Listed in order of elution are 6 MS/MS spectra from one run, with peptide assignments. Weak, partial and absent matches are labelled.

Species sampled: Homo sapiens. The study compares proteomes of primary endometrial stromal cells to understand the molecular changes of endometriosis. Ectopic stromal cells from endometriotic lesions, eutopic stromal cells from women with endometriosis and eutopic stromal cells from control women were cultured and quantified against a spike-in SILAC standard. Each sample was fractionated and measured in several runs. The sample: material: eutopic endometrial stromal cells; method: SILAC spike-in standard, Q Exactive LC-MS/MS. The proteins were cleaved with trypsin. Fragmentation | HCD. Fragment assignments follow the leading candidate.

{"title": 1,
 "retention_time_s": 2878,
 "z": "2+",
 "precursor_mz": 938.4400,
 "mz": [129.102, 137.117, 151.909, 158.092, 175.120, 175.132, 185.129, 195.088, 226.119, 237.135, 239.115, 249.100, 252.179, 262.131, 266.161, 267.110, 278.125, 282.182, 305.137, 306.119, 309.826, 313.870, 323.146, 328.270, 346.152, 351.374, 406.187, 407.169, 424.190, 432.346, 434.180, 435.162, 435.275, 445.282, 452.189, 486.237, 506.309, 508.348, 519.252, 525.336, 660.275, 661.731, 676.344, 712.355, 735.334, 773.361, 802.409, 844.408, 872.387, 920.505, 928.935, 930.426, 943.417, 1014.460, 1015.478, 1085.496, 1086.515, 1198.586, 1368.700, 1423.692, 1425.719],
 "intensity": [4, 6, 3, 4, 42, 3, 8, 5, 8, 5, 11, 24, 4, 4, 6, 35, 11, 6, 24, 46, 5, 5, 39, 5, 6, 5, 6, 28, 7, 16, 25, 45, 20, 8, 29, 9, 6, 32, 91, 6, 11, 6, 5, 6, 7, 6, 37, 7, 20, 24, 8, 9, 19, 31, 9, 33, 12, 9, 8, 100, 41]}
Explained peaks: y1 = 175.120; y5 = 519.252; y7 = 735.334; y8 = 872.387; y9 = 943.417; y10 = 1014.460; y11 = 1085.496; y12 = 1198.586; y14 = 1423.692; y14^2+ = 712.355; b3 = 323.146; b4 = 452.189; b3-H2O = 305.137; b3-NH3 = 306.119; b4-H2O = 434.180; b4-NH3 = 435.162; b6-NH3 = 660.275; b7-NH3 = 773.361; a2 = 158.092; prec-H2O^2+ = 928.935; int(LA) = 185.129; int(GH) = 195.088; int(PQ) = 226.119; int(HT) = 239.115; int(HE-H2O) = 249.100; int(HE) = 267.110
Match: QGHEPQLAAAHTDGASER isolated at M+1 (confidence 90%)
Cleavages seen: 10 of 17
Precursor neutral mass: 1874.865 Da (M+1 peak)

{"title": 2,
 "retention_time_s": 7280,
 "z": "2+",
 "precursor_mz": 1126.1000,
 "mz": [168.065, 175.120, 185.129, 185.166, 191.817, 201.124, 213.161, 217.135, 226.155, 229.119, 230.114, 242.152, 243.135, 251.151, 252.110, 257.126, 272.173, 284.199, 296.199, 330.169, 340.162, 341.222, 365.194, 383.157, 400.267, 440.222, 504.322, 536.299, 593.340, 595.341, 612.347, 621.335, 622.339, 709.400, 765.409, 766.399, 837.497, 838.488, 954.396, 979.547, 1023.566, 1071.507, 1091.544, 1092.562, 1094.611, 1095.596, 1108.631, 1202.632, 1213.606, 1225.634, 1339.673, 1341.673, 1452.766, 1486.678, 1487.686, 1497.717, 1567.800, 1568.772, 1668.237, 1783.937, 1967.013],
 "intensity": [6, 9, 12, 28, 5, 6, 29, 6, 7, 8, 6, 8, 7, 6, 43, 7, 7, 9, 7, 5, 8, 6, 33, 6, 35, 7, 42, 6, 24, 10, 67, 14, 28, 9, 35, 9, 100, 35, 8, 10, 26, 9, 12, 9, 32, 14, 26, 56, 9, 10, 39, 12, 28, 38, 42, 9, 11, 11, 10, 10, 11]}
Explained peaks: y3 = 400.267; y5 = 612.347; y7 = 837.497; y9 = 1023.566; y10 = 1094.611; y11 = 1225.634; y12 = 1339.673; y13 = 1452.766; y14 = 1567.800; y18 = 1967.013; b2 = 213.161; b3 = 284.199; b4 = 341.222; y2-H2O = 226.155; a2 = 185.166; int(LAG) = 242.152; int(AGQ) = 257.126; int(TLD) = 330.169
Match: VLAGQTLDINMAGEPKPDRPK isolated at M+1 (confidence 90%)
Cleavages seen: 12 of 20
Precursor neutral mass: 2250.185 Da (M+1 peak)

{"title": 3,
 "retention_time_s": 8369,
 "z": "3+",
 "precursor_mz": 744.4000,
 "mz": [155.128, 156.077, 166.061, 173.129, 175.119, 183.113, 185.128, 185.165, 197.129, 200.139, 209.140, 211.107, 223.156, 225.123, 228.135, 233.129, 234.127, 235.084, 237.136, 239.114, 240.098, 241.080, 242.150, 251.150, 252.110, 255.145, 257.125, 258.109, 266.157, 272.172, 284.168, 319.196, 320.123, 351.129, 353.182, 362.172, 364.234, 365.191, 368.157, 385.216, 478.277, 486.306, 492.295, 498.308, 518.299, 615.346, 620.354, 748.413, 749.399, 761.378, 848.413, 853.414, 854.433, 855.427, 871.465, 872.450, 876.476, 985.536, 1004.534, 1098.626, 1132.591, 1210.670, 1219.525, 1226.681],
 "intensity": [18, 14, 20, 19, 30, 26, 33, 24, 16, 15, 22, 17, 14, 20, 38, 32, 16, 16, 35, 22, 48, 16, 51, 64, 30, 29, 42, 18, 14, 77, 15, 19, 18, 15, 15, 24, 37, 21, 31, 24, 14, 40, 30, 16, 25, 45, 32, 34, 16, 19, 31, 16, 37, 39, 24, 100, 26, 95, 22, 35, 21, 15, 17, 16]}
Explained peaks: y1 = 175.119; y2 = 272.172; y4 = 486.306; y5 = 615.346; y7 = 872.450; y8 = 985.536; y9 = 1098.626; y10 = 1226.681; b2 = 251.150; b3 = 364.234; b4 = 492.295; b5 = 620.354; b6 = 748.413; b7 = 876.476; b8 = 1004.534; b9 = 1132.591; y2-NH3 = 255.145; y7-H2O = 854.433; y7-NH3 = 855.427; a2 = 223.156; int(QE-H2O) = 240.098; int(LQ) = 242.150; int(QQ) = 257.125; int(QE) = 258.109
Match: IHLQQQQQQLLQEETLPR isolated at M+1 (confidence 90%)
Cleavages seen: 14 of 17
Precursor neutral mass: 2230.178 Da (M+1 peak)

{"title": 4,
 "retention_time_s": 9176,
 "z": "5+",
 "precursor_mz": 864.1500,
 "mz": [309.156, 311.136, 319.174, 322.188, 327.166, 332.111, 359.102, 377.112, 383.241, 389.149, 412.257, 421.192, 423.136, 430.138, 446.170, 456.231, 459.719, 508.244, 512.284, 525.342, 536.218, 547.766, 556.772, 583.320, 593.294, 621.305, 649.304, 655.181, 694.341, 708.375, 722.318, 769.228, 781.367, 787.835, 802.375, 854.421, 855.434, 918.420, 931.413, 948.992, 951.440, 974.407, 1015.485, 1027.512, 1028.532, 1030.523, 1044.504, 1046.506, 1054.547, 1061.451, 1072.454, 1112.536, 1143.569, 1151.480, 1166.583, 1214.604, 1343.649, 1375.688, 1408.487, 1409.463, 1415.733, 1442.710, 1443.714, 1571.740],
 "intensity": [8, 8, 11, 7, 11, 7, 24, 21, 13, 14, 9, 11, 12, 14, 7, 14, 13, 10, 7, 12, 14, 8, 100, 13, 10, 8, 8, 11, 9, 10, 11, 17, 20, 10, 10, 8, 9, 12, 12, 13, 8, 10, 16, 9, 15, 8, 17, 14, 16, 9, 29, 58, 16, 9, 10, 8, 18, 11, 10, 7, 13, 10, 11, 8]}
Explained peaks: y3 = 319.174; y4 = 456.231; y5 = 593.294; y6 = 694.341; y7 = 781.367; y8 = 918.420; y8^2+ = 459.719; y9 = 1015.485; y9^2+ = 508.244; y10 = 1112.536; y10^2+ = 556.772; y13^2+ = 722.318; y14^2+ = 787.835; b3 = 421.192; b4 = 536.218; b5 = 649.304; y10-H2O^2+ = 547.766; a5 = 621.305; int(PTQ-H2O) = 309.156; int(PTQ) = 327.166; int(SED) = 332.111; int(C(+57.02)DI) = 389.149; int(FC(+57.02)D) = 423.136
Match: LFC(+57.02)DIC(+57.02)DC(+57.02)FDLHDTEDC(+57.02)PTQAQMSEDPPHSTHHGSR isolated at M+1 (confidence 65%) or LFC(+57.02)DIC(+57.02)DC(+57.02)FDLHDTEDC(+57.02)PTQAQ(+0.98)MSEDPPHSTHHGSR (confidence 15%) or LFC(+57.02)DIC(+57.02)DC(+57.02)FDLHDTEDC(+57.02)PTQ(+0.98)AQMSEDPPHSTHHGSR (confidence 10%)
Precursor neutral mass: 4315.714 Da (M+1 peak)

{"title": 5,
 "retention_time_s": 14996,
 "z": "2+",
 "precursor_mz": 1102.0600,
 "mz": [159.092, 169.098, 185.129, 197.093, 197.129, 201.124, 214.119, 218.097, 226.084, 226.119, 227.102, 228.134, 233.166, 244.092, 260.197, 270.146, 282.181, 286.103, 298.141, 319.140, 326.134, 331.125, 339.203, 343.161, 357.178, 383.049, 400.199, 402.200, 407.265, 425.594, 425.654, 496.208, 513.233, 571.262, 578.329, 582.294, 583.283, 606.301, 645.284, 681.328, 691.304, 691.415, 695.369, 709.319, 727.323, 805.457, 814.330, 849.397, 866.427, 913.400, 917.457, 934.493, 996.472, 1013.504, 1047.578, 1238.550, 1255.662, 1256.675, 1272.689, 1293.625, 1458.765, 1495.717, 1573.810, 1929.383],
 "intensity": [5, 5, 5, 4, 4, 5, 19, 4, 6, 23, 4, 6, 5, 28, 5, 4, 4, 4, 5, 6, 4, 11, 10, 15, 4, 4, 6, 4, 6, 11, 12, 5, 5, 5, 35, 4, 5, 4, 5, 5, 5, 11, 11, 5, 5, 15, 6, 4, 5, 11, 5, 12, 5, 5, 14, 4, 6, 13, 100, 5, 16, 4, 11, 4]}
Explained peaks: y2 = 260.197; y3 = 407.265; y5 = 578.329; y6 = 691.415; y7 = 805.457; y8 = 934.493; y9 = 1047.578; y11 = 1272.689; y12 = 1458.765; y13 = 1573.810; b2 = 214.119; b3 = 343.161; y8-NH3 = 917.457; y11-NH3 = 1255.662; b2-NH3 = 197.093; b3-NH3 = 326.134; b7-H2O = 727.323; b8-H2O = 913.400; int(SL) = 201.124; int(NE-H2O) = 226.084; int(PQ) = 226.119; int(NI) = 228.134; int(NE) = 244.092; int(GNF) = 319.140; int(NES) = 331.125; int(PQL) = 339.203; int(LEN) = 357.178; int(PQLENI) = 695.369; immonium W = 159.092
Match: VNESSLN(+0.98)WPQLENIGNFIK (confidence 85%) or VNESSLNWPQLENIGNFIK isolated at M+1 (confidence 15%)
Deamidation and a 13C precursor both add about 1 Da.
Cleavages seen: 12 of 18
Precursor neutral mass: 2202.105 Da

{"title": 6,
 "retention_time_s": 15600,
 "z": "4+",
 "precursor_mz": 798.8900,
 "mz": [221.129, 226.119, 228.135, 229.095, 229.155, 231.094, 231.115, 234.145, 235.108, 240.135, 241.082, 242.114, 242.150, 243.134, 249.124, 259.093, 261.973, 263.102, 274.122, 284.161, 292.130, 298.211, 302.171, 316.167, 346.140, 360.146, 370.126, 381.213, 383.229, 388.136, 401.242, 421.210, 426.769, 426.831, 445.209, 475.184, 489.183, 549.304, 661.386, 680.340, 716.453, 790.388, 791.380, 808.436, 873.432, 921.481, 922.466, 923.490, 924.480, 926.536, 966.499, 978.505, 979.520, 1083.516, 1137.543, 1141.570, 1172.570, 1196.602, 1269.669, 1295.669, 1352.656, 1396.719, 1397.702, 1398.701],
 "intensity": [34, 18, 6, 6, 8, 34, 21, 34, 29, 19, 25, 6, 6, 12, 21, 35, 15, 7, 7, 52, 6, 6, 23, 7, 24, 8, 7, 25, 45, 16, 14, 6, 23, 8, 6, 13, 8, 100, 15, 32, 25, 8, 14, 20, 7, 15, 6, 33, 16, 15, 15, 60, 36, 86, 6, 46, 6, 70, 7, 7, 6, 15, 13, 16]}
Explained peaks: y2 = 234.145; y3 = 381.213; y5 = 549.304; y6 = 680.340; y8 = 921.481; y9 = 978.505; y10 = 1141.570; y11 = 1269.669; y12 = 1398.701; y7-H2O = 790.388; y7-NH3 = 791.380; b4-H2O = 445.209; int(PAF) = 316.167; int(EEE-H2O) = 370.126; int(EEE) = 388.136; int(EKY) = 421.210; int(TEEE) = 489.183
Match: VDFTEEEINNMKTELEKYGIQMPAFSK isolated at M+1 (confidence 80%) or something unlisted (confidence 20%)
Precursor neutral mass: 3191.531 Da (M+1 peak)